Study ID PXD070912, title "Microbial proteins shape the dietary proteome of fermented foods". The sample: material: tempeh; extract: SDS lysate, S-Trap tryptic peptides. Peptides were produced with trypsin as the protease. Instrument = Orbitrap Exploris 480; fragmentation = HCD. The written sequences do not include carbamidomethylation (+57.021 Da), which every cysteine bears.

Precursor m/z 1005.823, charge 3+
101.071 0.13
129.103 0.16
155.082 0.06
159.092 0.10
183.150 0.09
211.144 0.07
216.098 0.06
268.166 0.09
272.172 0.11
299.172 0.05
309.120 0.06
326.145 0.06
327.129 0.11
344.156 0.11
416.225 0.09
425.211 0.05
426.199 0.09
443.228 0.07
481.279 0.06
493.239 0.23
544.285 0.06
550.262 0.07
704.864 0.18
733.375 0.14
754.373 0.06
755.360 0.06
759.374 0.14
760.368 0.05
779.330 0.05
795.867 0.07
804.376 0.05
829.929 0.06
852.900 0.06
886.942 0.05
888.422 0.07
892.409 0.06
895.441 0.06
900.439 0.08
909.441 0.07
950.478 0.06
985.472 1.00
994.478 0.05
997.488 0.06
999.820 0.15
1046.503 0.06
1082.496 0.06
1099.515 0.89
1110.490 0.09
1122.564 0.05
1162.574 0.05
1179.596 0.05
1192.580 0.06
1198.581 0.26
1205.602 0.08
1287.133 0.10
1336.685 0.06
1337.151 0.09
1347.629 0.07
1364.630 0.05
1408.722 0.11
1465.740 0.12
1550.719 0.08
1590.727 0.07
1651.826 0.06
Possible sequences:
* QSQVSELKYEGN(deam)WGPLVNPESQQGSPR	0.95
Explained intensity: 82%
Bond coverage: 16 of 26
Precursor neutral mass: 3014.447 Da
Residues whose order the peaks leave open: Q1-S2, S5-E10, G11-N12, S21-Q22, G24-S25, P26-R27
Annotation: a1 (101.07) | internal GP (155.08) | imm(W) (159.09) | internal PL-28 (183.15) | internal PL (211.14) | b2 (216.10) | internal GPL (268.17) | y2 (272.17) | b3-18 (326.15) | b3-17 (327.13) | b3 (344.16) | y4 (416.23) | b4-18 (425.21) | b4-17 (426.20) | b4 (443.23) | y9^2 (493.24) | y5 (544.29) | y10^2 (550.26) | y13^2 (704.86) | y14^2 (733.38) | b7-18 (754.37) | b7-17 (755.36) | y7 (759.37) | b14-17^2 (795.87) | b14^2 (804.38) | b15^2 (852.90) | y8 (888.42) | b16-18^2 (900.44) | b16^2 (909.44) | y9 (985.47) | precursor-18^3 (999.82) | b9-17 (1046.50) | y10-17 (1082.50) | y10 (1099.52) | b10 (1192.58) | y11 (1198.58) | y23^2 (1287.13) | b12-17 (1347.63) | b12 (1364.63) | y13 (1408.72) | y14 (1465.74) | b13 (1550.72) | b14-17 (1590.73) | y15 (1651.83)